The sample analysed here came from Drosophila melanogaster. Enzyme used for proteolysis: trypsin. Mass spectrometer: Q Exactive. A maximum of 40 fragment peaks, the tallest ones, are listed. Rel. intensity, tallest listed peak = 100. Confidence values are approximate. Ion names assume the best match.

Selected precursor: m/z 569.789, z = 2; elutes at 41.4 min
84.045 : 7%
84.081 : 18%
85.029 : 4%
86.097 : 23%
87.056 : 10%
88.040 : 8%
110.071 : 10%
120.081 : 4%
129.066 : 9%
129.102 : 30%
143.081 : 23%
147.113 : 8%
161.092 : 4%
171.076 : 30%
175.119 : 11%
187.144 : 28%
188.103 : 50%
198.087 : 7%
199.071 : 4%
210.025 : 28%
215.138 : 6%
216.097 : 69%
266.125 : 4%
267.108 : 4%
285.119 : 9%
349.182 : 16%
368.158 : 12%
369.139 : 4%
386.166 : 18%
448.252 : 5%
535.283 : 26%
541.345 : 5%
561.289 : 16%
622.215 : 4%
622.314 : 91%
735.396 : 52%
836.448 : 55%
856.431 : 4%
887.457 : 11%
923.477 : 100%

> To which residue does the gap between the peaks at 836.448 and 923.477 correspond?
The observed gap, 87.029, agrees with the residue mass of serine (S), 87.032.

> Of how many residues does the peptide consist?
Residue count: 11.

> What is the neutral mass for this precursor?
1137.563 Da, which is the difference m/z − 1.00728 multiplied by 2.

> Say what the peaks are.
175.119 y1
349.182 y3
448.252 y4
535.283 y5
622.314 y6
735.396 y7
836.448 y8
923.477 y9
216.097 b2
198.087 b2-H2O
199.071 b2-NH3
285.119 b3-H2O
386.166 b4-H2O
87.056 a1
188.103 a2
187.144 int. TL-CO
215.138 int. TL
86.097 Imm-L/I

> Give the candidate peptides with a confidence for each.
NTSTLSSVSSR [0.99]